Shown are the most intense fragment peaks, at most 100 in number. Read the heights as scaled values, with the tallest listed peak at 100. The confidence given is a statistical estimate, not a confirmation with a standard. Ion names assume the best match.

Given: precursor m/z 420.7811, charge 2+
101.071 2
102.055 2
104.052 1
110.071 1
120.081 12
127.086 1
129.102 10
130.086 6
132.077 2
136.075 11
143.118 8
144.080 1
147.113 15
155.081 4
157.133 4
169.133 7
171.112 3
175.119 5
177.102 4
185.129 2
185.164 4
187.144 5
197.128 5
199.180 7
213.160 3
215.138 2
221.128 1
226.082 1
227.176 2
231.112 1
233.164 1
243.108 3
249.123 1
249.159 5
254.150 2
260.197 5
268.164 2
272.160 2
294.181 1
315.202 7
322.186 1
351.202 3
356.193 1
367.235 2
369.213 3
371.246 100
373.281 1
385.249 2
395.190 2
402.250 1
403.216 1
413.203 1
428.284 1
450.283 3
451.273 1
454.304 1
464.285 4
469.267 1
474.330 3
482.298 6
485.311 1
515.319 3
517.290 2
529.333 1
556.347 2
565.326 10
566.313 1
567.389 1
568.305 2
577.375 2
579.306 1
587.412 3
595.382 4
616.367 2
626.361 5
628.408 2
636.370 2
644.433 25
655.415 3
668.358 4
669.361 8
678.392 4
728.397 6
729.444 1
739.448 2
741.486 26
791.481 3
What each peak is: 147.113 = y1, 260.197 = y2, 373.281 = y3, 474.330 = y4, 587.412 = y5, 644.433 = y6, 741.486 = y7, 371.246 = y7^2, 197.128 = b2, 254.150 = b3, 367.235 = b4, 129.102 = y1-18, 130.086 = y1-17, 169.133 = a2, 127.086 = int. PG-28, 143.118 = int. GL-28, 155.081 = int. PG, 171.112 = int. GL, 187.144 = int. LT-28, 199.180 = int. IL-28, 215.138 = int. LT, 227.176 = int. IL, 268.164 = int. PGL, 272.160 = int. GLT, 369.213 = int. PGLT, 482.298 = int. PGLTI, 595.382 = int. PGLTIL
Candidate peptides: {"VPGLTILK": 0.99}
Chemical formula: C40H73N9O10
Share of listed intensity explained: 61%
Bond coverage: 7 of 7
Observed mass: 839.548 Da

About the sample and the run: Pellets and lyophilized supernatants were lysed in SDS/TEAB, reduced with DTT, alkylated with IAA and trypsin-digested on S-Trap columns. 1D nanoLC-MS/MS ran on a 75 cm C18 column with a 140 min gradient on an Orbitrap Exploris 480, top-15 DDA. Cleaved with trypsin. The spectra come from Orbitrap Exploris 480, and fragmentation was by HCD.